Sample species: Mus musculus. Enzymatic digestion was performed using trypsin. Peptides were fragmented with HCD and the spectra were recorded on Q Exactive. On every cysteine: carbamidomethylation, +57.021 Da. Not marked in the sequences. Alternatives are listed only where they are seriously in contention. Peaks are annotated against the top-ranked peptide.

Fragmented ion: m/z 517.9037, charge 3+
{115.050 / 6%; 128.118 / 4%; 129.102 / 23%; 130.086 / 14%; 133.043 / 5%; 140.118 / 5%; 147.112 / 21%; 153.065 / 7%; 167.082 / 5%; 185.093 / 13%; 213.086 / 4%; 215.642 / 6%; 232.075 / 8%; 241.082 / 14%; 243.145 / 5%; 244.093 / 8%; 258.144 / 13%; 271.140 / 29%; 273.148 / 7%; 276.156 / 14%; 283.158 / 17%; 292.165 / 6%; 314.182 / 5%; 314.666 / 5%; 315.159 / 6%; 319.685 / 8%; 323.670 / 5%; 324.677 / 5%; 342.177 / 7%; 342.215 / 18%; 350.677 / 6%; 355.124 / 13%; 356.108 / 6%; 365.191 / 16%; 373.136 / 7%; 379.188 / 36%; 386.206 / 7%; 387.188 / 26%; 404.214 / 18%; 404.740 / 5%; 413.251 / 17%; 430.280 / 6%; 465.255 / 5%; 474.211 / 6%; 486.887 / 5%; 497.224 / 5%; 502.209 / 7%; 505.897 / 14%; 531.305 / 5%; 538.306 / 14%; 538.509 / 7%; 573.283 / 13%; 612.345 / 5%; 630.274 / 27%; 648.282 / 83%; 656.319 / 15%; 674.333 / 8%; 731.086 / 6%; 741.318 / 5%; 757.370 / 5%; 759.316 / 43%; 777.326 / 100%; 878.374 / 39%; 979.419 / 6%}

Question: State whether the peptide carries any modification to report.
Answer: Yes. To be listed: a diglycine remnant of ubiquitin on K2.

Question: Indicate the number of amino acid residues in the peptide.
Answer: Length: 12 residues.

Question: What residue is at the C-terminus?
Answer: It is lysine (K).

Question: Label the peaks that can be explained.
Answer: {"y1": 147.112, "y2": 276.156, "y3": 404.214, "y5": 648.282, "y6": 777.326, "y7": 878.374, "y8": 979.419, "b2": 342.215, "b3": 413.251, "b4": 573.283, "b5": 674.333, "y1-18": 129.102, "y1-17": 130.086, "y2-18": 258.144, "y3-18": 386.206, "y3-17": 387.188, "y4-17": 502.209, "y5-18": 630.274, "y6-18": 759.316, "b5-18": 656.319, "b6-18": 757.370, "b6-18^2": 379.188, "int. AC": 232.075, "int. DQ": 244.093, "int. K[GG]A": 314.182, "int. EDQ-18": 355.124, "int. EDQ": 373.136, "int. K[GG]AC": 474.211, "C(cam) immonium": 133.043}

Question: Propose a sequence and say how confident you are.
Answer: VK[GG]ACTTEEDQEK
Est. probability: 99%

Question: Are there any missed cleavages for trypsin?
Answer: Zero.

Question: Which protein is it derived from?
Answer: GMP synthase [glutamine-hydrolyzing] (Gmps, Q3THK7), residues 486 to 497.

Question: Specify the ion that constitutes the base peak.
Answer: m/z 777.326 corresponds to y6, i.e. the last 6 residues (EEDQEK), charge 1+.

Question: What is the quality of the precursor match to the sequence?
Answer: The deviation from the calculated m/z of 517.9034 is +0.7 ppm.